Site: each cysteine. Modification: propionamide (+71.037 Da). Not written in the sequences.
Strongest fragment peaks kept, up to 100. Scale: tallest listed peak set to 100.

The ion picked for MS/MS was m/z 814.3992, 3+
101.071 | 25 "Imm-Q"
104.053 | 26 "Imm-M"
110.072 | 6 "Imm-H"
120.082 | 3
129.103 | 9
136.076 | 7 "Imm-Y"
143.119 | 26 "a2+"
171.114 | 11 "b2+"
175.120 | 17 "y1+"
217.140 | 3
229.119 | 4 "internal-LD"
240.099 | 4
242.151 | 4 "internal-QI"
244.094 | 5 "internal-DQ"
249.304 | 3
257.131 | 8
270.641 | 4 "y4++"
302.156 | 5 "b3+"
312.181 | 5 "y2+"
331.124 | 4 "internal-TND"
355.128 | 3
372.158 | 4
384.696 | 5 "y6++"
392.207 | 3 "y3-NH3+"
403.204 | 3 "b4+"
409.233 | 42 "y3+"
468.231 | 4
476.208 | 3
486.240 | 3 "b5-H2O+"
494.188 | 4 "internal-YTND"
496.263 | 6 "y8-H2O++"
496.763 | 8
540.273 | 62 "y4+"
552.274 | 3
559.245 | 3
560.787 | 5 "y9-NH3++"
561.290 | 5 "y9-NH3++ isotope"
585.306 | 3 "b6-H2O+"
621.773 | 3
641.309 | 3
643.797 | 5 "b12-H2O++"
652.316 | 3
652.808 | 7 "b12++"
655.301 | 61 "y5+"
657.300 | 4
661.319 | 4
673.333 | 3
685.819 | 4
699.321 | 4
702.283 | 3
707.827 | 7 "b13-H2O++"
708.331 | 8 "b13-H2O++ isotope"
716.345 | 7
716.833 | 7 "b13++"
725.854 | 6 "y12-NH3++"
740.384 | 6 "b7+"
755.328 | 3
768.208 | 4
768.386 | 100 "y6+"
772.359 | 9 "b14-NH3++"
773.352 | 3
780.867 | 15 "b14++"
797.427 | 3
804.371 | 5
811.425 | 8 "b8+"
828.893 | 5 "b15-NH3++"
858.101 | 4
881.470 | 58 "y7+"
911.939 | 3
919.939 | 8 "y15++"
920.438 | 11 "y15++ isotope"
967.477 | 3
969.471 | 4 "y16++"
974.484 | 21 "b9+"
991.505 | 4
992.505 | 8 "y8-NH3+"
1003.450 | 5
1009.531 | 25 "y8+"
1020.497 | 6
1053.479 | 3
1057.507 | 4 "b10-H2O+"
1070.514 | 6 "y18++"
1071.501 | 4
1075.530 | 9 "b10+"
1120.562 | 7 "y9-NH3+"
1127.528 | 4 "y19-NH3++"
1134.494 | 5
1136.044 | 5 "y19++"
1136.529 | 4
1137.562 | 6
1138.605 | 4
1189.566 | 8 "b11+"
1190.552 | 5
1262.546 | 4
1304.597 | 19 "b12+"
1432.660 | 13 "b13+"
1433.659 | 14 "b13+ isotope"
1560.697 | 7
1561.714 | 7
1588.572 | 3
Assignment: GLMTTVHAYTNDQQILDMPHR - almost certain
Modifications: none
Chemical formula: C104H165N31O33S2
Calculated mass: 2440.1627 Da
Error: +5.3 ppm
Intensity explained: 80%
Neutral mass: 2440.176 Da

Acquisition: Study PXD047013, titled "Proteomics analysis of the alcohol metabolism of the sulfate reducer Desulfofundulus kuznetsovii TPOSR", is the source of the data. The sample material stems from Desulfofundulus sp. TPOSR. Sample conditions: strain: TPOSR (DSM 110707); genome: GCF_011393055.1; material: cells; treatment: lactate (20 mM) as electron donor; time: mid-exponential phase. Digestion: trypsin. The measurements used Orbitrap Exploris 480 as the mass spectrometer and HCD for fragmentation.